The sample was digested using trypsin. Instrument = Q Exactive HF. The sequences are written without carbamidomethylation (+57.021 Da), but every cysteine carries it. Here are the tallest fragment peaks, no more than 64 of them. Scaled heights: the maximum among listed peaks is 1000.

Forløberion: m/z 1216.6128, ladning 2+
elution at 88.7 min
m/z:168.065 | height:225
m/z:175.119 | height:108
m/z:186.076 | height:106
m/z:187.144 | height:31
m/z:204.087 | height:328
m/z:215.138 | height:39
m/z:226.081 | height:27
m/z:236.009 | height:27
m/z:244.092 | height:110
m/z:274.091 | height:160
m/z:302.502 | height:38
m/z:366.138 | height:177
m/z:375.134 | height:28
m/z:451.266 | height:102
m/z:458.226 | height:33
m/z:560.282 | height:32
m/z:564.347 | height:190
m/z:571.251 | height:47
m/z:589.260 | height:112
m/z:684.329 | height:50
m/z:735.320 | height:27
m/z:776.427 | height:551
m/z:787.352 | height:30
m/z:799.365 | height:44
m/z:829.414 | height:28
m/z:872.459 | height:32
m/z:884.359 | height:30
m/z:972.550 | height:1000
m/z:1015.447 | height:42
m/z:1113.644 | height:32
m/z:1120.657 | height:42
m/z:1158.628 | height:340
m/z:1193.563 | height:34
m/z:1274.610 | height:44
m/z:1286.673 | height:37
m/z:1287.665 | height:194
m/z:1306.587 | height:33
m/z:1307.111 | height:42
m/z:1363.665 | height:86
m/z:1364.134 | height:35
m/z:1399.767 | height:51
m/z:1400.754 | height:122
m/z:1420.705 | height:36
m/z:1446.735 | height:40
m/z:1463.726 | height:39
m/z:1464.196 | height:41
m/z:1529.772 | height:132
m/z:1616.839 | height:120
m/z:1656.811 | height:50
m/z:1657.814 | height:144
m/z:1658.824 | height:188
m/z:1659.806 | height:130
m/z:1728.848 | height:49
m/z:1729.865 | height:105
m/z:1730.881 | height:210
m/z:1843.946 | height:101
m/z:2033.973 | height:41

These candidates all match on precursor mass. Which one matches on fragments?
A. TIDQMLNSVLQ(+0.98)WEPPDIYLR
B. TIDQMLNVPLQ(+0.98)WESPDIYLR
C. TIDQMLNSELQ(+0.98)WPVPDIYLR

Candidate C, TIDQMLNSELQ(+0.98)WPVPDIYLR. Ion matches (b and y): 12 for A, 12 for B and 17 for C.

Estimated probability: 0.98
Fragment ions: y1 175.119; a2 187.144; b2 215.138; int(DQ) 244.092; int(DQM) 375.134; y3 451.266; b4 458.226; y4 564.347; b5-H2O 571.251; b5 589.260; b6-H2O 684.329; y6 776.427; b7-NH3 799.365; y8 972.550; b9-NH3 1015.447; y9 1158.628; b11 1274.610; y10 1287.665; y11 1400.754; y12 1529.772; y13 1616.839; b14 1656.811; y14 1730.881; y15 1843.946